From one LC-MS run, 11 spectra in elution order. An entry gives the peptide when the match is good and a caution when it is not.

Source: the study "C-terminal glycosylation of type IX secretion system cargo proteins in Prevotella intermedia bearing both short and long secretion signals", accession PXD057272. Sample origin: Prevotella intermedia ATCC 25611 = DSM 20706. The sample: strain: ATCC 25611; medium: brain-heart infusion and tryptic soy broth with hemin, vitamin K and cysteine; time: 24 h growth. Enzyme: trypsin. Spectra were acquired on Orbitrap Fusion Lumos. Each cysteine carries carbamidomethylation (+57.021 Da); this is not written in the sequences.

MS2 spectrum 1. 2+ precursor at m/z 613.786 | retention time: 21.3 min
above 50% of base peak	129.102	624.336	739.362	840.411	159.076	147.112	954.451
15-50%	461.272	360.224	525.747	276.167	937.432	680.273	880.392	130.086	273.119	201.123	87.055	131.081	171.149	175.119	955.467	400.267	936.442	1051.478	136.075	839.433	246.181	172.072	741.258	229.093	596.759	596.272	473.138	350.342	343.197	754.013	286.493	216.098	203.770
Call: TGNNTDYTNVK
Confidence in the match: high, 99%
Lower-ranked matches: none in contention
Calculated mass: 1225.5575 Da
Fragment matches: 87.055 imm. N, 129.102 y_1-H2O+, 130.086 y_1-NH3+, 131.081 a_2+, 136.075 imm. Y, 147.112 y_1+, 159.076 b_2+, 172.072 int. GN, 216.098 int. NT, 229.093 int. NN, 246.181 y_2+, 273.119 b_3+, 343.197 y_3-NH3+, 360.224 y_3+, 461.272 y_4+, 525.747 y_9-H2O++, 624.336 y_5+, 739.362 y_6+, 840.411 y_7+, 936.442 y_8-H2O+, 937.432 y_8-NH3+, 954.451 y_8+, 1051.478 y_9-NH3+

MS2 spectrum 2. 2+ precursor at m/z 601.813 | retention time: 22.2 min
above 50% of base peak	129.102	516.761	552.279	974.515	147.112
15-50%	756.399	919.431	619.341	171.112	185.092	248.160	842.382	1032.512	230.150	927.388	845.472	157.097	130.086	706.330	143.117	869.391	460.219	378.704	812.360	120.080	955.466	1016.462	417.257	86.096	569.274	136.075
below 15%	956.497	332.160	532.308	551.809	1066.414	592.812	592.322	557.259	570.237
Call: VALM[Dioxidation]HSGNLTK
Confidence in the match: fairly high, 90%
Lower-ranked matches: none in contention
Calculated mass: 1201.6125 Da
Fragment matches: 86.096 imm. L/I, 129.102 y_1-H2O+, 130.086 y_1-NH3+, 143.117 a_2+, 147.112 y_1+, 171.112 b_2+, 230.150 y_2-H2O+, 248.160 y_2+, 378.704 y_7++, 460.219 y_8++, 516.761 y_9++, 532.308 y_5+, 552.279 y_10++, 592.812 prec-H2O++, 619.341 y_6+, 756.399 y_7+, 842.382 b_8+, 919.431 y_8+, 955.466 b_9+, 1032.512 y_9+

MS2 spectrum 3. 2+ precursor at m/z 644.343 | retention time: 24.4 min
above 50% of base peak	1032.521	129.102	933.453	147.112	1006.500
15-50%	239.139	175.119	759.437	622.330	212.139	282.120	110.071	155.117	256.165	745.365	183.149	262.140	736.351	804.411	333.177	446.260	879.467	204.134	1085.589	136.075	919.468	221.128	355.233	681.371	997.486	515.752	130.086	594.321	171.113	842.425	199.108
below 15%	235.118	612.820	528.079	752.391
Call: [Delta:H(2)C(2)]-TKVETQEIADK
Confidence in the match: fairly high, 85%
Lower-ranked matches: none in contention
Calculated mass: 1286.6718 Da
Fragment matches: 129.102 y_1-H2O+, 130.086 y_1-NH3+, 147.112 y_1+, 239.139 b_2-NH3+, 256.165 b_2+, 262.140 y_2+, 333.177 y_3+, 355.233 b_3+, 446.260 y_4+, 804.411 y_7+, 842.425 b_7+, 933.453 y_8+, 1032.521 y_9+

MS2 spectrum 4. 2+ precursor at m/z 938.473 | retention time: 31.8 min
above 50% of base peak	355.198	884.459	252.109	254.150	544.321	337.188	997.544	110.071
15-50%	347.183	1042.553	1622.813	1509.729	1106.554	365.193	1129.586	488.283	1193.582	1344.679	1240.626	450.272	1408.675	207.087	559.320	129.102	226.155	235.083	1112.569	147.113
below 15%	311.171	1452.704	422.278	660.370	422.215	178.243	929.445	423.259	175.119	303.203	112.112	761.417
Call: [Delta:H(2)C(2)]-INTISQSPTM[Oxidation]TTAGQGVK
Confidence in the match: fairly high, 85%
Lower-ranked matches: none in contention
Calculated mass: 1874.9408 Da
Fragment matches: 112.112 a_1+, 129.102 y_1-H2O+, 147.113 y_1+, 226.155 a_2+, 254.150 b_2+, 303.203 y_3+, 337.188 b_3-H2O+, 355.198 b_3+, 450.272 b_4-H2O+, 488.283 y_5+, 559.320 y_6+, 660.370 y_7+, 761.417 y_8+, 1042.553 y_11-CH4SO+, 1106.554 y_11+, 1129.586 y_12-CH4SO+, 1193.582 y_12+, 1344.679 y_14-CH4SO+, 1408.675 y_14+, 1622.813 y_16+

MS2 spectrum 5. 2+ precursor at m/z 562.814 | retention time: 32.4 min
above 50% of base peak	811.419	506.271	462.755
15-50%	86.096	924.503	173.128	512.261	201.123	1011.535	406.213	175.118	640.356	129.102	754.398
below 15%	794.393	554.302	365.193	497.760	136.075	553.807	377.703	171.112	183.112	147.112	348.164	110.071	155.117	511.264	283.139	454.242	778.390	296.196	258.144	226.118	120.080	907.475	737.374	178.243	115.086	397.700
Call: LSLGNKFW[Trp->Kynurenin]R
Confidence in the match: fairly high, 90%
Lower-ranked matches: none in contention
Calculated mass: 1123.6138 Da
Fragment matches: 86.096 imm. L/I, 120.080 imm. F, 171.112 int. LG, 173.128 a_2+, 175.118 y_1+, 183.112 b_2-H2O+, 201.123 b_2+, 258.144 int. SLG, 296.196 b_3-H2O+, 348.164 y_2-NH3+, 365.193 y_2+, 377.703 y_5++, 397.700 y_6-NH3++, 406.213 y_6++, 454.242 y_7-NH3++, 462.755 y_7++, 497.760 y_8-NH3++, 506.271 y_8++, 512.261 y_3+, 553.807 prec-H2O++, 554.302 prec-NH3++, 640.356 y_4+, 737.374 y_5-NH3+, 754.398 y_5+, 794.393 y_6-NH3+, 811.419 y_6+, 907.475 y_7-NH3+, 924.503 y_7+, 1011.535 y_8+

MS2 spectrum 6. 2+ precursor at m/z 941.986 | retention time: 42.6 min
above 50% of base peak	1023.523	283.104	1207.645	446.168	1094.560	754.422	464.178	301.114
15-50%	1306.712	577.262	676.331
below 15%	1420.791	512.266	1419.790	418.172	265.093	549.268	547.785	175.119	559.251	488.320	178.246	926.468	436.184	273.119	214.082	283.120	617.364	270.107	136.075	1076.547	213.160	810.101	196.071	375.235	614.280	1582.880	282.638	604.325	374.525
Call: [Acetyl]-NGSYIVIAPGDHELTVR
Confidence in the match: fairly high, 90%
Lower-ranked matches: none in contention
Calculated mass: 1881.9585 Da
Fragment matches: 136.075 imm. Y, 175.119 y_1+, 196.071 b_2-H2O+, 213.160 int. IV, 214.082 b_2+, 270.107 int. PGD, 273.119 a_3+, 283.104 b_3-H2O+, 301.114 b_3+, 375.235 y_3+, 436.184 a_4+, 446.168 b_4-H2O+, 464.178 b_4+, 488.320 y_4+, 512.266 y_9++, 547.785 y_10++, 549.268 a_5+, 559.251 b_5-H2O+, 577.262 b_5+, 604.325 y_11++, 617.364 y_5+, 676.331 b_6+, 754.422 y_6+, 926.468 y_8+, 1023.523 y_9+, 1076.547 y_10-H2O+, 1094.560 y_10+, 1207.645 y_11+, 1306.712 y_12+, 1419.790 y_13+, 1420.791 y_13+ M+1

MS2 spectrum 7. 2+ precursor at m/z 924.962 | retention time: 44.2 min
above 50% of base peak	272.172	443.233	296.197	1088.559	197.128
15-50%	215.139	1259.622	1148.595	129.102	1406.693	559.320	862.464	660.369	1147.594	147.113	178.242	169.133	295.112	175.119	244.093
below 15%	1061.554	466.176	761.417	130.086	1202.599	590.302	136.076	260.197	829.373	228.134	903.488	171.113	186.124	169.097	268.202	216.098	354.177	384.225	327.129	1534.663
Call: [Delta:H(2)C(2)]-IGVM[Oxidation]FGNPETTTGGNALK
Confidence in the match: fairly high, 90%
Lower-ranked matches: none in contention
Calculated mass: 1847.9087 Da
Fragment matches: 129.102 y_1-H2O+, 130.086 y_1-NH3+, 147.113 y_1+, 169.133 a_2+, 197.128 b_2+, 216.098 int. TGG, 260.197 y_2+, 268.202 a_3+, 295.112 int. M[Oxidation]F, 296.197 b_3+, 443.233 b_4+, 466.176 int. M[Oxidation]FGN, 559.320 y_6+, 590.302 b_5+, 660.369 y_7+, 761.417 y_8+, 862.464 y_9+, 1088.559 y_11+, 1202.599 y_12+, 1259.622 y_13+, 1406.693 y_14+

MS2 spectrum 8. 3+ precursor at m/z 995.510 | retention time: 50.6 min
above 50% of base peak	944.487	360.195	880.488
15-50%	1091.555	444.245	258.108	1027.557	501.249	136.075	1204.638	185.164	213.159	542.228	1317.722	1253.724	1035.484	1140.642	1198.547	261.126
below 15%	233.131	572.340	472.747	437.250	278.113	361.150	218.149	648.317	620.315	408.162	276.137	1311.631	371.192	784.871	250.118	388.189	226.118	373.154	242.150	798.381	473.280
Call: LVMLM[Dioxidation]TGQEYIQEVLLFPQM[Oxidation]KPEAK
Confidence in the match: low, 60%
Lower-ranked matches: LVM[Dioxidation]LMTGQEYIQEVLLFPQM[Oxidation]KPEAK - very low, 25%
Too few site-determining ions to place the modification firmly.
Fragment matches under the best match: 136.075 imm. Y, 185.164 a_2+, 213.159 b_2+, 218.149 y_2+, 226.118 int. PQ, 242.150 int. IQ, 258.108 int. QE, 276.137 int. M[Oxidation]K, 360.195 y_6++, 371.192 int. IQE, 373.154 int. PQM[Oxidation], 408.162 int. MLM[Dioxidation], 444.245 y_4+, 472.747 y_8++, 501.249 int. PQM[Oxidation]K, 572.340 y_5+, 620.315 b_5+, 880.488 y_8-CH4SO+, 944.487 y_8+, 1027.557 y_9-CH4SO+, 1035.484 b_9+, 1091.555 y_9+, 1140.642 y_10-CH4SO+, 1198.547 b_10+, 1204.638 y_10+, 1253.724 y_11-CH4SO+, 1311.631 b_11+, 1317.722 y_11+

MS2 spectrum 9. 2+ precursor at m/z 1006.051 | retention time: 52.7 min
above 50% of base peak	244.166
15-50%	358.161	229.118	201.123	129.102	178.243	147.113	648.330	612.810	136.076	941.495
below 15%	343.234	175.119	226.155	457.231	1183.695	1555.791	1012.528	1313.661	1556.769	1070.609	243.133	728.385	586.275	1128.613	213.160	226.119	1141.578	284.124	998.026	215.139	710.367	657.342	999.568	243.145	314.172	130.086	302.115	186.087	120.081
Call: no confident match

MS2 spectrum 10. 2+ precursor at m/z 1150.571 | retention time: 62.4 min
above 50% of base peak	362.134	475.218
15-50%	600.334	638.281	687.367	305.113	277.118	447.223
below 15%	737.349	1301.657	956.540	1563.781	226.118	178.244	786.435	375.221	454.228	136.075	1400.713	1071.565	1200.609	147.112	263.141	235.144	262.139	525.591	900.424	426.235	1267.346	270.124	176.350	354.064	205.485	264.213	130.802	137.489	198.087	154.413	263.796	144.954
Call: [Delta:H(2)C(2)]-DYGLYVYVTEDGLVSPQIDK
Confidence in the match: low, 45%
Lower-ranked matches: [Delta:H(2)C(2)]-DYGLYVYVTEDGIVSPQIDK - low, 45%
I/L variants: identical fragment masses.
Fragment matches under the best match: 136.075 imm. Y, 147.112 y_1+, 226.118 int. PQ, 235.144 int. YV-CO, 262.139 y_2+, 263.141 int. YV, 277.118 a_2+, 305.113 b_2+, 362.134 b_3+, 375.221 y_3+, 426.235 int. SPQI, 447.223 a_4+, 454.228 int. PQID, 475.218 b_4+, 600.334 y_5+, 638.281 b_5+, 687.367 y_6+, 737.349 b_6+, 786.435 y_7+, 956.540 y_9+, 1071.565 y_10+, 1200.609 y_11+, 1301.657 y_12+, 1400.713 y_13+, 1563.781 y_14+

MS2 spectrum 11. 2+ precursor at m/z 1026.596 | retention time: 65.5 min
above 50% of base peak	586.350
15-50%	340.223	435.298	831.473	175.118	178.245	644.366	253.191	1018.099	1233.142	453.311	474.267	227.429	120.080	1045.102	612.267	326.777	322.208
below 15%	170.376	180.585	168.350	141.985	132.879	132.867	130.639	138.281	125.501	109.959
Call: [Delta:H(2)C(2)]-ILSLIAEDARIPFLEVAR
Confidence in the match: low, 40%
Lower-ranked matches: none in contention
Fragment matches: 120.080 imm. F, 175.118 y_1+, 253.191 b_2+, 322.208 b_3-H2O+, 340.223 b_3+, 435.298 b_4-H2O+, 453.311 b_4+, 474.267 y_4+, 586.350 y_10++, 831.473 y_7+